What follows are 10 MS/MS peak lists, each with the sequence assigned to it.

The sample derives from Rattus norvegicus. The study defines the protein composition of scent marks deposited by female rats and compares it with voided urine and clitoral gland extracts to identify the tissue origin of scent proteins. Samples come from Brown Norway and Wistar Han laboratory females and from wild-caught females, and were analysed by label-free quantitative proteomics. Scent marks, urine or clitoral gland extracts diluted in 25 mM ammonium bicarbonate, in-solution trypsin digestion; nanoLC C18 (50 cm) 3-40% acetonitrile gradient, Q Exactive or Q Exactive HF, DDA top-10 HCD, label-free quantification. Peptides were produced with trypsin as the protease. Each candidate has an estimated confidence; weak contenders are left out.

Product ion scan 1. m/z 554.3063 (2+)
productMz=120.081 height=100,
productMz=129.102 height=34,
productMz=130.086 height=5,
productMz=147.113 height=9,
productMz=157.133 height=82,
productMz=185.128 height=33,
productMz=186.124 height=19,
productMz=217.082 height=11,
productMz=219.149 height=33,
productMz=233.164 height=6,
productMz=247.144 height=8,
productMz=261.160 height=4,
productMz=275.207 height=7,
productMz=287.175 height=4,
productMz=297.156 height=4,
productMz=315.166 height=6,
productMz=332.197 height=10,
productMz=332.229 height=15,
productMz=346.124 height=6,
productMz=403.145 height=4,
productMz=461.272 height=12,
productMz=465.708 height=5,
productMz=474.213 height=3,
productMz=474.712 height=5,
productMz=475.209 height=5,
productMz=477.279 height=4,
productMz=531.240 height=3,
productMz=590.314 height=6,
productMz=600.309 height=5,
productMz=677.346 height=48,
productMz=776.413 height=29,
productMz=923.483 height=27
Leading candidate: ALFVSEEGKK, 99%
Matched intensity: 94%
Bond coverage: 8 of 9
Residues whose order the peaks leave open: A1-L2
Labelled peaks: immonium F (120.081), a2 (157.133), y6 (677.346), y1-H2O (129.102), b2 (185.128), int FV-CO (219.149), y7 (776.413), y8 (923.483), int GK (186.124), y3 (332.229), y4 (461.272), int SE (217.082), b3 (332.197), y1 (147.113), int FV (247.144), y2 (275.207), int LF-CO (233.164), int SEE (346.124), int EGK (315.166), y5 (590.314), y1-NH3 (130.086), int EGK-H2O (297.156), int SEEG (403.145), int LF (261.160)

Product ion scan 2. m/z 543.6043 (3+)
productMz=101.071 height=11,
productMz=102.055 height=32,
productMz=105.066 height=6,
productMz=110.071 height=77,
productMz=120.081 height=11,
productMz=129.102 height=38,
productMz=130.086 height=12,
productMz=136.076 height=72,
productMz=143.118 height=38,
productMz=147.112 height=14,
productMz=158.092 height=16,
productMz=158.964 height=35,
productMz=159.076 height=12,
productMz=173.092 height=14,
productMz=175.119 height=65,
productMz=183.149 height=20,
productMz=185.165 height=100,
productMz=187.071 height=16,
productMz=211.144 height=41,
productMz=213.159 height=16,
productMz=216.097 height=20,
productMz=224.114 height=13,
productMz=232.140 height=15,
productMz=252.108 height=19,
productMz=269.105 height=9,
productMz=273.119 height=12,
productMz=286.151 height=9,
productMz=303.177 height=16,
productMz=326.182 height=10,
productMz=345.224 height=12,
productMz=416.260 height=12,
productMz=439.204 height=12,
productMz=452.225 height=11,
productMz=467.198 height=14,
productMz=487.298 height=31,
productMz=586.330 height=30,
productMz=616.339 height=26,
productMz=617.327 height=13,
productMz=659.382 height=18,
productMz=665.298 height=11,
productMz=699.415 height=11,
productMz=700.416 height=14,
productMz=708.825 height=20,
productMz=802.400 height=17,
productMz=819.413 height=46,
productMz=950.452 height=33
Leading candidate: LVSQNHMC[Carbamidomethyl]GGSIIGR, 99%
Matched intensity: 46%
Bond coverage: 7 of 14
Species: Rattus norvegicus
Residues whose order the peaks leave open: L1-V2, S3-H6, G9-I12
Labelled peaks: a2 (185.165), immonium H (110.071), y1 (175.119), y8 (819.413), y9 (950.452), int SQ (216.097), y13(2+) (708.825), int NH (252.108), y7 (659.382), y1-NH3 (158.092), b2 (213.159), y2 (232.140), int SQNH (467.198), int NH-CO (224.114), y3 (345.224), immonium Q (101.071), int HM (269.105)

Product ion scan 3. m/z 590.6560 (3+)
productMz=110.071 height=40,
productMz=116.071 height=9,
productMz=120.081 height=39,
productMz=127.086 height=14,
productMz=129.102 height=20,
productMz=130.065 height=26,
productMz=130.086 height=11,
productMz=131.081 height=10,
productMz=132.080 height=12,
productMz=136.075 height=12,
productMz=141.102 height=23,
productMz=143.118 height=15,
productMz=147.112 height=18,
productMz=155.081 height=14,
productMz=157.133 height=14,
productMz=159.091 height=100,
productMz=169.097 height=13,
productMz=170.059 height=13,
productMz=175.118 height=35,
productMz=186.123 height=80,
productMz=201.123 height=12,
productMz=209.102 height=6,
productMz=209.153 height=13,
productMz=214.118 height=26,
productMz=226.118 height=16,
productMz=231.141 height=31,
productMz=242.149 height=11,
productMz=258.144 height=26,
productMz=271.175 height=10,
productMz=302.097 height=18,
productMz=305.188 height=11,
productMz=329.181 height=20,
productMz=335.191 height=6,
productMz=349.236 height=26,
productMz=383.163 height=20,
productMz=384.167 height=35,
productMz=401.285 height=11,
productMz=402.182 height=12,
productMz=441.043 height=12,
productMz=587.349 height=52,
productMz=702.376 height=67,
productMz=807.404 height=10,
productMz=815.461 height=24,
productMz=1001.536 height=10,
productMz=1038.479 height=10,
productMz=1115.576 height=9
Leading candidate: NVSGLAINWIDGEILR, 99%
Matched intensity: 49%
Bond coverage: 8 of 15
Species: Rattus norvegicus
Residues whose order the peaks leave open: N1-V2, S3-I7, G12-E13
Labelled peaks: immonium W (159.091), a2 (186.123), y6 (702.376), y5 (587.349), y1 (175.118), b2 (214.118), int SGL (258.144), y7 (815.461), int SGLA (329.181), int DGE (302.097), y3 (401.285), int GLA (242.149), y2-NH3 (271.175), y8 (1001.536), y9 (1115.576)

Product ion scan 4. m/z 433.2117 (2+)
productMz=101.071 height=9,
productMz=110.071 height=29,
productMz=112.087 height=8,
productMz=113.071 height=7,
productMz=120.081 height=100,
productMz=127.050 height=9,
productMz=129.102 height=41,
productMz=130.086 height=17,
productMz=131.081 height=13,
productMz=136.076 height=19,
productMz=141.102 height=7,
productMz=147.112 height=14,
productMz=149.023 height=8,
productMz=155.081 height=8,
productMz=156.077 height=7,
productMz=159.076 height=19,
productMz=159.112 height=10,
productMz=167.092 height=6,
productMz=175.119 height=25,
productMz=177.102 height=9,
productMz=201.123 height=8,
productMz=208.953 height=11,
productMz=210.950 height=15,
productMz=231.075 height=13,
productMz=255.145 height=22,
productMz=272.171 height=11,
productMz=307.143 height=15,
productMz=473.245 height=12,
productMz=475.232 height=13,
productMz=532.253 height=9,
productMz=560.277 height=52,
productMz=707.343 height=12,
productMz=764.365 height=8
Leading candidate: TGFSSNPR, 99%
Matched intensity: 50%
Bond coverage: 6 of 7
Species: Rattus norvegicus
Residues whose order the peaks leave open: S5-N6
Labelled peaks: immonium F (120.081), y5 (560.277), y1 (175.119), y2-NH3 (255.145), b2 (159.076), a2 (131.081), y4 (473.245), y6 (707.343), y2 (272.171), immonium R-NH3 (112.087), y7 (764.365)

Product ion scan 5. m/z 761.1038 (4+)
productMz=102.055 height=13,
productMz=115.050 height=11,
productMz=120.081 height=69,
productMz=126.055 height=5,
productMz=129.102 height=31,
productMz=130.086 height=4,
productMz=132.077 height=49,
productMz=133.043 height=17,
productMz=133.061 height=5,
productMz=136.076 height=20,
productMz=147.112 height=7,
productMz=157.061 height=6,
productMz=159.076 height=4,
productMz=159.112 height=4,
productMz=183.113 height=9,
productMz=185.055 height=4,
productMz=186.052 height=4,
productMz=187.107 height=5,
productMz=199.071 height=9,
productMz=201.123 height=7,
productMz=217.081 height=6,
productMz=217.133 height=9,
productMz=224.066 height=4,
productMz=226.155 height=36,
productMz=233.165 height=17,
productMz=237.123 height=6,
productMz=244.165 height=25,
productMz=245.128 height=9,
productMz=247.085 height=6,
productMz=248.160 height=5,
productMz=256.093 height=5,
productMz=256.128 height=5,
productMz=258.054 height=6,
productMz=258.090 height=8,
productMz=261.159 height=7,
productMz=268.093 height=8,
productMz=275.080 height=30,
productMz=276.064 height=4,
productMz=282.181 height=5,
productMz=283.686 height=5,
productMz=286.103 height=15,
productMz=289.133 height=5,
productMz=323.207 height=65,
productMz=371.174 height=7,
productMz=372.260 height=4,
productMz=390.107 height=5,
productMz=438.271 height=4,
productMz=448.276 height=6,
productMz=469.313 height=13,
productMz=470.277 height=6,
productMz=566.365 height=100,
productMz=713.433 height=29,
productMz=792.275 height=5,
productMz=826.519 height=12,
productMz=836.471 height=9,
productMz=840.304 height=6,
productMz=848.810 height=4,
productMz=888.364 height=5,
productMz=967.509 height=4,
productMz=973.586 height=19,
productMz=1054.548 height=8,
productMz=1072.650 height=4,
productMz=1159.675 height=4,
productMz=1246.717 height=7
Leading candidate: NC[Carbamidomethyl]GGDC[Carbamidomethyl]KPC[Carbamidomethyl]IC[Carbamidomethyl]TGSEVSSVFIFPPKPK, 99%
Matched intensity: 76%
Bond coverage: 14 of 26
Residues whose order the peaks leave open: N1-C2, G3-K7, P8-E15
Labelled peaks: y5 (566.365), immonium F (120.081), int PPK (323.207), y2-H2O (226.155), y1-H2O (129.102), b2 (275.080), y6 (713.433), y2 (244.165), y8 (973.586), int FI-CO (233.165), immonium C(cam) (133.043), y4 (469.313), immonium E (102.055), y7 (826.519), int GG (115.050), int SE-H2O (199.071), int FP-CO (217.133), int FP (245.128), int PC[Carbamidomethyl] (258.090), int PC[Carbamidomethyl]I (371.174), y1 (147.112), y11 (1246.717), int FI (261.159), a2 (247.085), int FPPK (470.277), b2-NH3 (258.054), int SE (217.081), b15-NH3(2+) (840.304), int C[Carbamidomethyl]K (289.133), b7 (792.275), int C[Carbamidomethyl]GGD (390.107), int VS (187.107), y5(2+) (283.686), b15(2+) (848.810), y9 (1072.650), int DC[Carbamidomethyl] (276.064), int VS-CO (159.112), y10 (1159.675), int TG (159.076), y1-NH3 (130.086), y3 (372.260)

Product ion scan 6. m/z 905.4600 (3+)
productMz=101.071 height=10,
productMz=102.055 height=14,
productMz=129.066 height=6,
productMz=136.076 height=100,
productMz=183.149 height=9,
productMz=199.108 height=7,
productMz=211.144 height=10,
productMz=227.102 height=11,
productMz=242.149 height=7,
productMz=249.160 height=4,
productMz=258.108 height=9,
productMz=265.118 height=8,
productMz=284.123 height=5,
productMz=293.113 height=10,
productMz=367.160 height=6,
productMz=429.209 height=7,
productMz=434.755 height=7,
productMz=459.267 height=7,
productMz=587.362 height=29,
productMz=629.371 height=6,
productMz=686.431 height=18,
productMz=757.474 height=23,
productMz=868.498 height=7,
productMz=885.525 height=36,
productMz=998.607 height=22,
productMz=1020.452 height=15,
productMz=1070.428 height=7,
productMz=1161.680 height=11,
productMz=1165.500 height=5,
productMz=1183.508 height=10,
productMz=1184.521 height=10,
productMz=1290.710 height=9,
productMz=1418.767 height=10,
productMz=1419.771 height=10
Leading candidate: LPEGTTYEEYLGAEYLQAVGNIRK, 90%
Matched intensity: 92%
Bond coverage: 11 of 23
Residues whose order the peaks leave open: L1-P2, E3-E9, G12-A13, G20-K24
Labelled peaks: immonium Y (136.076), y8 (885.525), y5 (587.362), y7 (757.474), y9 (998.607), y6 (686.431), b9 (1020.452), immonium E (102.055), int PE (227.102), y10 (1161.680), b10 isotope (1184.521), y13 isotope (1419.771), b2 (211.144), int YE (293.113), y13 (1418.767), immonium Q (101.071), b10 (1183.508), a2 (183.149), y11 (1290.710), int GAE (258.108), int TY (265.118), int PE-CO (199.108), int LQ (242.149), y8-NH3(2+) (434.755), y8-NH3 (868.498), int GA (129.066), int PEG (284.123), b10-H2O (1165.500)

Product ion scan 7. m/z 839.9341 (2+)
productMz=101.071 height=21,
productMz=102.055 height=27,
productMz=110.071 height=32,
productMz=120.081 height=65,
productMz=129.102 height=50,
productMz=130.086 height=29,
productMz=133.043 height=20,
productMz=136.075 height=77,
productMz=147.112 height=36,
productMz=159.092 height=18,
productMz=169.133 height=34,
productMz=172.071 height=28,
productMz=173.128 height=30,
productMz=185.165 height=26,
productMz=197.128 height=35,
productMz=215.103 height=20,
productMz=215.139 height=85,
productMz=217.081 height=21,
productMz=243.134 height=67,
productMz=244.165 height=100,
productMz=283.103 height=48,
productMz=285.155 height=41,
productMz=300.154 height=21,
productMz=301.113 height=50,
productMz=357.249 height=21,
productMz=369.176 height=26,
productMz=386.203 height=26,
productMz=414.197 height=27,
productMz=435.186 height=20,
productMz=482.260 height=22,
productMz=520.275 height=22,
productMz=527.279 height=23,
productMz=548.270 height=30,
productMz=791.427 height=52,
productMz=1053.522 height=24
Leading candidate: IEGNLVFDPSSYLPK, 99%
Matched intensity: 74%
Bond coverage: 9 of 14
Species: Rattus norvegicus
Residues whose order the peaks leave open: I1-E2, F7-D8, P9-Y12
Labelled peaks: y2 (244.165), a2 (215.139), immonium Y (136.075), b2 (243.134), immonium F (120.081), y7 (791.427), y1-H2O (129.102), int EGN (301.113), int EGN-H2O (283.103), int GNL (285.155), y1 (147.112), int PSSYL (548.270), y1-NH3 (130.086), int GN (172.071), immonium E (102.055), b4 (414.197), a4 (386.203), y9 (1053.522), b5 (527.279), b3 (300.154), y3 (357.249), int PSSY (435.186)

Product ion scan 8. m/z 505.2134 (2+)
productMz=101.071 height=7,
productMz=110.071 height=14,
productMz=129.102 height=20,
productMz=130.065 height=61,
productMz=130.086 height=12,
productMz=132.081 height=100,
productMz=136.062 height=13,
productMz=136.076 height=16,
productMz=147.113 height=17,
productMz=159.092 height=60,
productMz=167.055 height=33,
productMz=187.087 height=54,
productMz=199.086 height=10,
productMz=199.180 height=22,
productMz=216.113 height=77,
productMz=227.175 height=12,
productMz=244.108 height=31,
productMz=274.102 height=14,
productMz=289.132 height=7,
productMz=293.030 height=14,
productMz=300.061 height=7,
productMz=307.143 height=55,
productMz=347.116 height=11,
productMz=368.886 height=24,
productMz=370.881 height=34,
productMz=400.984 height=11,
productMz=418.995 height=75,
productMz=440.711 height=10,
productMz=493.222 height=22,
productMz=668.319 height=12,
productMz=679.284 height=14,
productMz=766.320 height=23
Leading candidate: GWSGEWC[Carbamidomethyl]K, 99%
Matched intensity: 40%
Bond coverage: 5 of 7
Species: Rattus norvegicus
Residues whose order the peaks leave open: G1-W2, G4-E5
Labelled peaks: a2 (216.113), immonium W (159.092), y2 (307.143), b2 (244.108), y6 (766.320), y3 (493.222), y1-H2O (129.102), y1 (147.113), y5 (679.284), int SGE (274.102), y1-NH3 (130.086), y2-H2O (289.132)

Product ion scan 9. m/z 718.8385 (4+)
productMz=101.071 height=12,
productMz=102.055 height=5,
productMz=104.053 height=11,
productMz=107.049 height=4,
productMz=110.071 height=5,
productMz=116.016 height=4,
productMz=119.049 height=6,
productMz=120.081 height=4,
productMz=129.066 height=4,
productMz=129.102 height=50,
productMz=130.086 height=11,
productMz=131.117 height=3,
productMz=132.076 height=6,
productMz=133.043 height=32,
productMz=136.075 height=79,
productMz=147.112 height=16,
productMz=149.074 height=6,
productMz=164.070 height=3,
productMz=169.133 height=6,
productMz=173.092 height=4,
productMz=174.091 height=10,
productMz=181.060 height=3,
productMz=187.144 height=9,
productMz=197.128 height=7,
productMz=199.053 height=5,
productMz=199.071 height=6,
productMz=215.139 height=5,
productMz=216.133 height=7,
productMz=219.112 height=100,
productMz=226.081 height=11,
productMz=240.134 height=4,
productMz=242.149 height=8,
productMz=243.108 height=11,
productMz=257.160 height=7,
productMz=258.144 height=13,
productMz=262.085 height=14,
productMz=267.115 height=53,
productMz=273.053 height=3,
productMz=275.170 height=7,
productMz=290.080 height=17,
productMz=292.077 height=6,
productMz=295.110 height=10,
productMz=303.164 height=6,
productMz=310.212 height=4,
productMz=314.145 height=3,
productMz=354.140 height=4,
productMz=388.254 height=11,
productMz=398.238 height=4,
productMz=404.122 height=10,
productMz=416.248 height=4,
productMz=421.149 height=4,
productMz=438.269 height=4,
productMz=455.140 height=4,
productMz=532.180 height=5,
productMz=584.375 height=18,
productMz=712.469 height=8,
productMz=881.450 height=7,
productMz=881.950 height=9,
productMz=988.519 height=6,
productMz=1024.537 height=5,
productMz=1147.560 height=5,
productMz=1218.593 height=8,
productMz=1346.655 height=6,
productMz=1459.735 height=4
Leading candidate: YMC[Carbamidomethyl]ENQATISSKLQAC[Carbamidomethyl]C[Carbamidomethyl]DKPVLQK, 99%
Matched intensity: 59%
Bond coverage: 13 of 23
Species: Rattus norvegicus
Residues whose order the peaks leave open: Y1-M2, E4-A7, T8-I9, S10-K12, C16-D18, P20-V21
Labelled peaks: immonium Y (136.075), a2 (267.115), y1-H2O (129.102), immonium C(cam) (133.043), y5 (584.375), y1 (147.112), y2-NH3 (258.144), immonium Q (101.071), immonium M (104.053), y3 (388.254), y1-NH3 (130.086), int C[Carbamidomethyl]EN (404.122), b2 (295.110), y15(2+) isotope (881.950), y10 (1218.593), y6 (712.469), y2-H2O (257.160), y15(2+) (881.450), y2 (275.170), y17(2+) (988.519), int SSK (303.164), y11 (1346.655), y9 (1147.560), immonium E (102.055), int C[Carbamidomethyl]ENQ (532.180), y12 (1459.735), b3 (455.140), int ISSK (416.248), int PVL (310.212), int PVLQ (438.269), int NQA (314.145)

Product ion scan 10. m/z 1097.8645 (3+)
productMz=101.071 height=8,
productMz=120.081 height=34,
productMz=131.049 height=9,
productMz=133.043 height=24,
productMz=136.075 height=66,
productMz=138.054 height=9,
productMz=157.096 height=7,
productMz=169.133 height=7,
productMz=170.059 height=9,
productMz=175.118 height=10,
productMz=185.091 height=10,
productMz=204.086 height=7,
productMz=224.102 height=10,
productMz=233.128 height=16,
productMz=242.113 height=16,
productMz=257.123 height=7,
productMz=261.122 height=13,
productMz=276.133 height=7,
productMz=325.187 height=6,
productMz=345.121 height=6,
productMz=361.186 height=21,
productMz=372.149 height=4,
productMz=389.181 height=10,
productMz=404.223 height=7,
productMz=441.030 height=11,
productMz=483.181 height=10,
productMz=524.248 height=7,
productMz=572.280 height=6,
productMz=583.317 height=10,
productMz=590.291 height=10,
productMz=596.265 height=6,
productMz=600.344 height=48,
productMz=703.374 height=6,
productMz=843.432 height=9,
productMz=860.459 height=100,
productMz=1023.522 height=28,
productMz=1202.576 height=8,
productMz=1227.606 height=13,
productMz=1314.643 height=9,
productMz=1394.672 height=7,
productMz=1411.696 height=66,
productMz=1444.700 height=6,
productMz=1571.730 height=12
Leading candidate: GGSFQLLQDGQALEYLC[Carbamidomethyl]PSGFYPYPVQTR, 90%
Matched intensity: 86%
Bond coverage: 13 of 28
Species: Rattus norvegicus
Residues whose order the peaks leave open: G1-L6, Q8-A12, L13-E14, Y15-L16, G20-F21, P23-Y24, P25-V26, Q27-T28
Labelled peaks: y7 (860.459), immonium Y (136.075), y12 (1411.696), y5 (600.344), immonium F (120.081), y8 (1023.522), immonium C(cam) (133.043), int PSG (242.113), int YP-CO (233.128), int YP (261.122), y10 (1227.606), y13 (1571.730), int PS (185.091), b6 (590.291), y1 (175.118), int PSG-H2O (224.102), y5-NH3 (583.317), int PSGF (389.181), y11 (1314.643), y7-NH3 (843.432), immonium Q (101.071), b12 (1202.576), y12-NH3 (1394.672), int PS-CO (157.096), int GQA (257.123), int FQ (276.133), y3 (404.223), b7 (703.374), b6-H2O (572.280), b14 (1444.700), int C[Carbamidomethyl]PS (345.121), int PVQ (325.187), int DGQA (372.149)